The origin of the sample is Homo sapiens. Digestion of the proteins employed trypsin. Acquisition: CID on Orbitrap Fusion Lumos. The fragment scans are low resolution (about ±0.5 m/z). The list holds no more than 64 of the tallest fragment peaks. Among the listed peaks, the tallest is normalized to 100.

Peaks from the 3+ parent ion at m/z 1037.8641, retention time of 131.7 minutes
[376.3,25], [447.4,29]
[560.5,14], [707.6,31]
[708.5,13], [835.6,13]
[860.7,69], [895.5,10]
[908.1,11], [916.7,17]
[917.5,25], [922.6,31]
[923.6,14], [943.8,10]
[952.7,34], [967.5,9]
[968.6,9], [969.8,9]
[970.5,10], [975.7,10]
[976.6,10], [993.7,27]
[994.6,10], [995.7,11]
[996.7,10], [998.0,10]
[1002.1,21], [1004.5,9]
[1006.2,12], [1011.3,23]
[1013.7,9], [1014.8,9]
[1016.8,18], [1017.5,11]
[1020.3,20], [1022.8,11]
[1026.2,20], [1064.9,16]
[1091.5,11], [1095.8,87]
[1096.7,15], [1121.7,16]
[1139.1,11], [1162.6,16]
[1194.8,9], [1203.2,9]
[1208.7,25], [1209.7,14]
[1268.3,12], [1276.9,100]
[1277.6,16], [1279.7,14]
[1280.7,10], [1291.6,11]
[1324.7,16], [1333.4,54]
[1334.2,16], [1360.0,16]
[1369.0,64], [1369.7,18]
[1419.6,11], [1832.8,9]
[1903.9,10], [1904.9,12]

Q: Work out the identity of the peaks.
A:
m/z 376.3: y1+
m/z 447.4: y2+
m/z 560.5: y3+
m/z 707.6: y4+
m/z 835.6: y5+
m/z 922.6: y6+
m/z 993.7: y7+
m/z 1121.7: y8+
m/z 1208.7: y9+
m/z 1279.7: y10+
m/z 1011.3: y17++
m/z 917.5: b6+
m/z 1004.5: b7+
m/z 1091.5: b8+
m/z 1162.6: b9+
m/z 1291.6: b10+
m/z 1419.6: b11+
m/z 860.7: b14++
m/z 1832.8: b15+
m/z 1903.9: b16+
m/z 952.7: b16++
m/z 1095.8: b19++
m/z 1139.1: b20++
m/z 1203.2: b21++
m/z 1276.9: b22++
m/z 1333.4: b23++
m/z 1369.0: b24++
m/z 1002.1: y17-H2O++
m/z 908.1: b15-H2O++
m/z 975.7: y16++ or y7-H2O+
m/z 976.6: y7-NH3+ or a7+
m/z 708.5: y4+ 13C
m/z 923.6: y6+ 13C
m/z 994.6: y7+ 13C
m/z 1209.7: y9+ 13C
m/z 1280.7: y10+ 13C
m/z 1904.9: b16+ 13C

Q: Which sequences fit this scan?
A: [TMT6plex]-DISEDQSSAEQTQALASQASQFLAK[TMT6plex] [firm, 99%]

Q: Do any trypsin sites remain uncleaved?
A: The peptide contains none.